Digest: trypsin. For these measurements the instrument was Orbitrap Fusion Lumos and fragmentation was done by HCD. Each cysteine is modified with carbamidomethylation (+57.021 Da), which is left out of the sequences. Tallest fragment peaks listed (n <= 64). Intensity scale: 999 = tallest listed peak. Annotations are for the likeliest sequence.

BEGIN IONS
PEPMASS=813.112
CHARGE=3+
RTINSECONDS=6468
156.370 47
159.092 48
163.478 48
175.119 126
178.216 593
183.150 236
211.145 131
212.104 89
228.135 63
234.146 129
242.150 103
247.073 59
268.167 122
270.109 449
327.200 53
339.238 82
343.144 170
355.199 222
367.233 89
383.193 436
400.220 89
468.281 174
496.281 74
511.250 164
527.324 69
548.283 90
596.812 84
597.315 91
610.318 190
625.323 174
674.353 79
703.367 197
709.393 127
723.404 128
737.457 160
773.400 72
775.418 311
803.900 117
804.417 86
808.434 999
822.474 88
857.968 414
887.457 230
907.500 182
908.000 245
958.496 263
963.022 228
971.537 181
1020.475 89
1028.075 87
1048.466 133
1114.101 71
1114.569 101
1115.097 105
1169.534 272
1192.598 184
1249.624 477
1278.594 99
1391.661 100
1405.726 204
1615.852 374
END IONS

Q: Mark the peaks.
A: 175.119 is y1 +R, 674.353 is y5, 887.457 is y7 +NV, 958.496 is y8 +A, 548.283 is y9++ +H, 1192.598 is y10 +P, 596.812 is y10++, 1249.624 is y11 +G, 625.323 is y11++, 1405.726 is y13 +GV, 703.367 is y13++, 1615.852 is y15 +PI, 808.434 is y15++, 857.968 is y16++ +V, 907.500 is y17++ +V, 971.537 is y18++ +Q, 1028.075 is y19++ +I, 1114.101 is y21++ +GD, 775.418 is y22+++ +P, 211.145 is b2 +LP, 268.167 is b3 +G, 383.193 is b4 +D, 496.281 is b5 +I, 723.404 is b7 +QV, 822.474 is b8 +V, 400.220 is y3-NH3, 963.022 is y18-NH3++, 183.150 is a2, 355.199 is a4, 468.281 is a5, 228.135 is internal-QV, 242.150 is internal-IQ, 270.109 is internal-PGD, 367.233 is internal-VPIG, 511.250 is internal-PGDIQ, 610.318 is internal-PGDIQV, 597.315 is y10++ iso1, 908.000 is y17++ iso1

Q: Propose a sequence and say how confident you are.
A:
  LPGDIQVVPIGVGPHANVQELER	0.99